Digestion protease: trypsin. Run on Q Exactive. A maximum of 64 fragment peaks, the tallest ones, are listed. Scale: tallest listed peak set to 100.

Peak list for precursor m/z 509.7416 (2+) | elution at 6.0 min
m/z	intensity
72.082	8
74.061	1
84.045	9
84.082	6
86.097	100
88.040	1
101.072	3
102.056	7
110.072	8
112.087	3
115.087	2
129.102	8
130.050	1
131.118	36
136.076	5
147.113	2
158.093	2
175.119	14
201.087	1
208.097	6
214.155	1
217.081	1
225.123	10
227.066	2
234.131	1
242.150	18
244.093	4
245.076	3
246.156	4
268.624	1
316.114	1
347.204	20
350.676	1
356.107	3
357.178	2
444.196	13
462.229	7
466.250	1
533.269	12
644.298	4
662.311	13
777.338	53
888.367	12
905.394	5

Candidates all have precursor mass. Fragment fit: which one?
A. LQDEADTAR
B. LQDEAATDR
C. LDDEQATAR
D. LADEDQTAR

Choice A, LQDEADTAR.

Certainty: firm
Ion assignments: 74.061 [Imm-T]; 84.045 [Imm-E-H2O]; 86.097 [Imm-L/I]; 88.040 [Imm-D]; 101.072 [Imm-Q]; 102.056 [Imm-E]; 112.087 [Imm-R-NH3]; 158.093 [y1-NH3]; 175.119 [y1]; 201.087 [int EA]; 214.155 [a2]; 217.081 [int DT]; 225.123 [b2-NH3]; 227.066 [int DE-H2O]; 242.150 [b2]; 244.093 [int QD]; 245.076 [int DE]; 246.156 [y2]; 316.114 [int DEA]; 347.204 [y3]; 357.178 [b3]; 444.196 [y8-H2O²⁺]; 462.229 [y4]; 533.269 [y5]; 644.298 [y6-H2O]; 662.311 [y6]; 777.338 [y7]; 888.367 [y8-NH3]; 905.394 [y8]